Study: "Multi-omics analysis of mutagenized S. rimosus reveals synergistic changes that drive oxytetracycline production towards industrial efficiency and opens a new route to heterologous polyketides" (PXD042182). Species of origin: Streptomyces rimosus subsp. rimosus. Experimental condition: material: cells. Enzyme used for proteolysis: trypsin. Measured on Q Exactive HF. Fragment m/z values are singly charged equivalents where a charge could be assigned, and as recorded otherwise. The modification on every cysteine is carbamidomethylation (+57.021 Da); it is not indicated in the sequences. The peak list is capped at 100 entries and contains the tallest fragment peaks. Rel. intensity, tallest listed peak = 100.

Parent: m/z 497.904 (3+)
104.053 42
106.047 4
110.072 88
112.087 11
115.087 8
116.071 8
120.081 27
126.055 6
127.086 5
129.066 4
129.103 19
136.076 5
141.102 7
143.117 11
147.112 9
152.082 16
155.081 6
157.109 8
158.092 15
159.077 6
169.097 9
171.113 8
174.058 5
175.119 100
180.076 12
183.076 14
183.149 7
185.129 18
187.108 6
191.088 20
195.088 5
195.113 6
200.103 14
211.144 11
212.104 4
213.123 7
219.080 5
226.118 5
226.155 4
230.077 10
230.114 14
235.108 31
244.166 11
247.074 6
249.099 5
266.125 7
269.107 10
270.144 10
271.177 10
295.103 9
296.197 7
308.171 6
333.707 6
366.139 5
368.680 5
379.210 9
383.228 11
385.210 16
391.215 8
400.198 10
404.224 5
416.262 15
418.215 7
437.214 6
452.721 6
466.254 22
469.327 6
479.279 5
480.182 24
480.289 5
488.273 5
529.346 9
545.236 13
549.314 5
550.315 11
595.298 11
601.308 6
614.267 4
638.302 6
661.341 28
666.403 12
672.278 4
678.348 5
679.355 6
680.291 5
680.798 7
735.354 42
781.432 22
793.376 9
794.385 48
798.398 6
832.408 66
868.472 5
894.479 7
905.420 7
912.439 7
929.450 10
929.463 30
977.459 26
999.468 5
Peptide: DFTGAAPPPGDGPHR
Certainty: high, 90%
PTMs: none
Formula: C65H94N20O21
Theoretical neutral mass: 1490.6902 Da
Backbone bonds with an ion: 6 of 14
Protein match: Kinase inhibitor (SRIMR7_32150, A0ABY3ZAL4)
Location: 117-131
Precursor neutral mass: 1490.690 Da
Order not fixed by the main ion series: D1-A6, G10-D11, G12-H14
Peaks accounted for: 110.072 imm(H), 112.087 imm(R-17), 120.081 imm(F), 157.109 y1-18, 158.092 y1-17, 175.119 y1, 200.103 internal GAA, 212.104 internal TGA-18, 230.077 internal GDG, 230.114 internal TGA, 235.108 a2, 466.254 y4, 545.236 b6-18, 638.302 y6, 735.354 y7, 832.408 y8, 912.439 y9-17, 929.463 y9